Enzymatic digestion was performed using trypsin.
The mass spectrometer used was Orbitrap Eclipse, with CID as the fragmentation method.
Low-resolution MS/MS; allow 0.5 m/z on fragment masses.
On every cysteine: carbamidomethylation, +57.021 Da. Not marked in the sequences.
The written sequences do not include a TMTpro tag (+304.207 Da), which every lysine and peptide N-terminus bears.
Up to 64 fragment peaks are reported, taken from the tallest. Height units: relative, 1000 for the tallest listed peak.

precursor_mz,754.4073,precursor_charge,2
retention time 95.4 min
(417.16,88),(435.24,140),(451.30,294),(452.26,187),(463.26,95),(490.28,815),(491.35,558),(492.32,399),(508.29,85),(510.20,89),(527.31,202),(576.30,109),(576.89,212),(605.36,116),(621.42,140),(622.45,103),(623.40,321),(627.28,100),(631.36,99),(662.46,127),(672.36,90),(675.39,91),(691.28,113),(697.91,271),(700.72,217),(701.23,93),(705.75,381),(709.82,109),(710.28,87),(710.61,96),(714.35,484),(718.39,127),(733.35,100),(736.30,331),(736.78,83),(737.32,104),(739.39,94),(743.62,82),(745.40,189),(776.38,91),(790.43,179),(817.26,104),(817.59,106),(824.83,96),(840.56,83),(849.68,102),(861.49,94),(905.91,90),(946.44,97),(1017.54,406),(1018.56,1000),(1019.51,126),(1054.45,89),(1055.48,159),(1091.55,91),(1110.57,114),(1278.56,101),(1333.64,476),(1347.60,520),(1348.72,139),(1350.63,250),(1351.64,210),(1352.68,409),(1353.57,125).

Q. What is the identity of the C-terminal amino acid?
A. Arginine [R].

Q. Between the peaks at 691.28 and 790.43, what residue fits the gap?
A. The gap is 99.15, which matches valine (V), residue mass 99.07.

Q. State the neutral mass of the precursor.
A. Taking the proton mass 1.00728 off the m/z and then multiplying by 2 gives 1506.800 Da.

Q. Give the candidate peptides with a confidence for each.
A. WAEVLDSLDR
Chance of being right: 99%
Other candidates: none close

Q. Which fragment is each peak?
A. 463.26 is a1, 490.28 is y4, 605.36 is y5, 691.28 is b3, 718.39 is y6, 745.40 is p-H2O 2+, 790.43 is b4, 817.59 is y7, 946.44 is y8, 1017.54 is y9, 1018.56 is b6, 1019.51 is b6 13C, 1333.64 is b9